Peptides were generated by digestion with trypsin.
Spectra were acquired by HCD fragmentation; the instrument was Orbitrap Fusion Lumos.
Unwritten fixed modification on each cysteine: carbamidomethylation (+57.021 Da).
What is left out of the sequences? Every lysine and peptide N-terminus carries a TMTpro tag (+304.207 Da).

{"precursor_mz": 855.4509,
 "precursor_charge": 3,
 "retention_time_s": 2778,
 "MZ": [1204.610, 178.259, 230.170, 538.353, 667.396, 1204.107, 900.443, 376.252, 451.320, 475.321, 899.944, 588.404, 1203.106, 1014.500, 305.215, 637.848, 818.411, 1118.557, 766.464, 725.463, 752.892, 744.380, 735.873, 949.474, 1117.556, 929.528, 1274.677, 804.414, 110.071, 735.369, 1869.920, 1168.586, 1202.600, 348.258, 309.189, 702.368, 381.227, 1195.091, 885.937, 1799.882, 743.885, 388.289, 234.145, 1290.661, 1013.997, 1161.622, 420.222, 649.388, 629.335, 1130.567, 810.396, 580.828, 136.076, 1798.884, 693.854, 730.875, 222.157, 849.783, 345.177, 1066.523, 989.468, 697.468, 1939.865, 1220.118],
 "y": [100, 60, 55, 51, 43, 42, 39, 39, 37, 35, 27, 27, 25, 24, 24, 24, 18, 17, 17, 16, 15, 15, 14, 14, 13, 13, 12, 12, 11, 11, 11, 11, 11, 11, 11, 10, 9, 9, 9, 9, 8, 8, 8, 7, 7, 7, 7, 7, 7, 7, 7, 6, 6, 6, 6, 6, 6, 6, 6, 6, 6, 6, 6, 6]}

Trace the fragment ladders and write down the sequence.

The 3+ precursor ion, m/z 855.4509, has neutral mass 2563.331 Da.

y series read C-terminus first; origin at water plus a proton (19.018):
y1 451.320: +432.302 = K(+304.21)
y2 538.353: +87.033 = S
y3 667.396: +129.043 = E
y4 766.464: +99.068 = V
y5 929.528: +163.064 = Y
y7 1161.622: +232.094 = perhaps M + T (order unknown)
y8 1290.661: +129.039 = E
From the end of the y ladder to the whole peptide (MH+): 1273.68 = a gap (residues unknown)

Stepping through the b ions from the N-terminus, beginning from a proton (1.007):
b1 376.252: +375.245 = A with the terminal +304.21
b2 475.321: +99.069 = V
b3 588.404: +113.083 = L/I
b4 725.463: +137.059 = H
b(n) 1274.677: +549.214 = a gap (residues unknown)
b(n) 1798.884: +524.207 = a gap (residues unknown)

Sequence with mass gaps: AVLH<549.214>E<232.094>YVESK. I and L are not distinguished.

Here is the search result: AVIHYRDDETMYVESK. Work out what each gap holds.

The gap of 549.214 is YRDD, calculated 549.218.
The gap of 232.094 is TM, calculated 232.088.
Calculated mass 2563.324 Da; observed 2563.331 Da.

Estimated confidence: very high, 99%
Interpreted peaks: y1+ (451.320), y2+ (538.353), y3+ (667.396), y4+ (766.464), y5+ (929.528), y7+ (1161.622), y8+ (1290.661), b1+ (376.252), b2+ (475.321), b3+ (588.404), b4+ (725.463), b8+ (1274.677), b8++ (637.848), b9++ (702.368), b10++ (752.892), b11++ (818.411), b12+ (1798.884), b12++ (899.944), b13++ (949.474), b14++ (1013.997), y3-H2O+ (649.388), b8-NH3++ (629.335), b9-NH3++ (693.854), b10-H2O++ (743.885), b10-NH3++ (744.380), a1+ (348.258), a4+ (697.468), p-NH3+++ (849.783), H immonium (110.071), Y immonium (136.076), cleaved tag (305.215), b12++ isotope (900.443), b12+ isotope (1799.882)